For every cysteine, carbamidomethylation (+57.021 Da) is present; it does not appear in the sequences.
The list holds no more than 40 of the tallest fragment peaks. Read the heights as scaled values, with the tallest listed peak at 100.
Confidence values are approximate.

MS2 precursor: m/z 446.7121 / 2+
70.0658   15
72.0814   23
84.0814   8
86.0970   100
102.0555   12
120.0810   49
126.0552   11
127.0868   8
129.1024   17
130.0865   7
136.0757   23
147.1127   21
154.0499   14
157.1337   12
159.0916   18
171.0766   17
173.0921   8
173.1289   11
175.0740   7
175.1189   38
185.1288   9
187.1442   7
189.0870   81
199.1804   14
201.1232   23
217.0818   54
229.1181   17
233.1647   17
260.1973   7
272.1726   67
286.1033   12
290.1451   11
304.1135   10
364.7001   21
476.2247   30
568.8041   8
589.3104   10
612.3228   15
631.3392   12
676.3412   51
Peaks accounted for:
86.10 L/I immonium
189.09 a2
217.08 b2
676.34 y5
175.12 y1
476.22 y3
201.12 internal SL
159.09 W immonium
286.10 b3-H2O
102.06 E immonium
290.15 y2
173.13 internal SL-CO
589.31 y4
304.11 b3
Best hit: SESLWDR
Chance of being right: 99%
PTMs: none; Mass error: +1.1 ppm; Intensity explained: 51%; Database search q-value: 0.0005; Source protein: Uncharacterized protein (PSYICH_LOCUS1490, A0A9P0G3D4); Location: 52-58; Precursor neutral mass: 891.410 Da; Residues the ladder does not order: S1-E2

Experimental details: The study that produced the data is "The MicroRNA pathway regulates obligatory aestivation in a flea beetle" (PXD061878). Sample origin: Psylliodes chrysocephalus. Sample details: material: whole body, adult females (pool of 4). The protease here was trypsin. Fragmentation: HCD; instrument: Q Exactive.